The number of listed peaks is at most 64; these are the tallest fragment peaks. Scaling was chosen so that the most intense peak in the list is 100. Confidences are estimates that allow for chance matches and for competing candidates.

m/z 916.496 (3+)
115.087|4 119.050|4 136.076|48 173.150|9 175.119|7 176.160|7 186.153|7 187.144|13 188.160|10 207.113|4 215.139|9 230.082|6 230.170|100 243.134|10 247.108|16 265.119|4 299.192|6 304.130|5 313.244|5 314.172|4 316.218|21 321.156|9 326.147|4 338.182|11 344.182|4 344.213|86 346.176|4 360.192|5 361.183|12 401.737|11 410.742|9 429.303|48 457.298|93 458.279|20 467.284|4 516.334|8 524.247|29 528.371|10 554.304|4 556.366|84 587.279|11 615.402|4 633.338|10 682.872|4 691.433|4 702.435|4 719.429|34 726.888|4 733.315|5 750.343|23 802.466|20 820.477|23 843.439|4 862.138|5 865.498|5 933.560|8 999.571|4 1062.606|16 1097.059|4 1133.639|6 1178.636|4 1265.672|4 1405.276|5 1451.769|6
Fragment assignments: 338.182 is y2 | 524.247 is y4 | 750.343 is y6 | 554.304 is y7^2+ | 1178.636 is y8 | 1265.672 is y9 | 633.338 is y9^2+ | 682.872 is y10^2+ | 1451.769 is y11 | 843.439 is y13^2+ | 344.213 is b1 | 457.298 is b2 | 556.366 is b3 | 719.429 is b4 | 820.477 is b5 | 933.560 is b6 | 1062.606 is b7 | 1133.639 is b8 | 999.571 is b14^2+ | 321.156 is y2-NH3 | 733.315 is y6-NH3 | 802.466 is b5-H2O | 316.218 is a1 | 429.303 is a2 | 528.371 is a3 | 691.433 is a4 | 187.144 is internal TL-CO | 215.139 is internal TL | 243.134 is internal LE | 247.108 is internal YT-H2O | 265.119 is internal YT | 314.172 is internal LEA | 344.182 is internal TLE | 516.334 is internal SAK(tmt) | 615.402 is internal VSAK(tmt) | 136.076 is imm(Y) | 230.170 is whole tag
Peptide matches:
* (tmt)-NLVYTLEAYSVSAK(tmt)PEGERY (99%)
PTMs: a TMT 6/10/11-plex tag on the N-terminus and a TMT 6/10/11-plex tag on K14
Chemical formula: C119[13C]8H197N27[15N]2O38
Monoisotopic mass: 2746.4583 Da
Bonds covered: 16 of 19
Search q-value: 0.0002
Precursor neutral mass: 2746.466 Da
Stretches of unproven order: P15-E16, G17-E18, R19-Y20

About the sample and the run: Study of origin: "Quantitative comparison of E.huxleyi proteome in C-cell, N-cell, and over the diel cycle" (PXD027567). Organism(s): Emiliania huxleyi. Proteins were cut into peptides with trypsin. Tandem mass spectra were obtained on Q Exactive HF by means of HCD fragmentation.